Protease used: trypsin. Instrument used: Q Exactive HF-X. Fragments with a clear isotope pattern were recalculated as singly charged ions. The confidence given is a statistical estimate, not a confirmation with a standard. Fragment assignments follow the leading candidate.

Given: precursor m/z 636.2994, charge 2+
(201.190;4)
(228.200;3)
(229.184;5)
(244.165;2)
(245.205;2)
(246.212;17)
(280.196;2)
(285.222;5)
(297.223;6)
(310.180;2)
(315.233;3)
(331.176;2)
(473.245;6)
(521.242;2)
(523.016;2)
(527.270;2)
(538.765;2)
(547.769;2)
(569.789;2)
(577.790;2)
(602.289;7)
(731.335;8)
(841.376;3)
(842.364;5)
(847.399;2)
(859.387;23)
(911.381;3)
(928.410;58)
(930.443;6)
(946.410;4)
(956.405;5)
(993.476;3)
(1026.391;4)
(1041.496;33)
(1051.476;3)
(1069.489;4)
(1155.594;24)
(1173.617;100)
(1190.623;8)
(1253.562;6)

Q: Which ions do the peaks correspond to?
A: 310.180 -> y2 +ER[Label:13C(6)] | 473.245 -> y3 +Y | 602.289 -> y4 +E | 731.335 -> y5 +E | 859.387 -> y6 +Q | 1026.391 -> y7 +S[Phospho] | 246.212 -> b2 +K[Label:2H(4)]L | 841.376 -> y6-H2O | 842.364 -> y6-NH3 | 928.410 -> y7-H3PO4 | 1041.496 -> y8-H3PO4 | 521.242 -> y8-H3PO4++ | 228.200 -> b2-H2O | 229.184 -> b2-NH3 | 315.233 -> b3-H3PO4 | 993.476 -> b8-H3PO4

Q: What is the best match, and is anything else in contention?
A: K[Label:2H(4)]LS[Phospho]QEEYER[Label:13C(6)]
Confidence: firm

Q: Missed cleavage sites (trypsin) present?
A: None.

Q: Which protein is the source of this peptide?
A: Transport and Golgi organization protein 1 homolog (MIA3, Q5JRA6), residues 1537 to 1545.

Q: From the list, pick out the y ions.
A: y2, y3, y4, y5, y6 and y7.

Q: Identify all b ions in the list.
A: b2.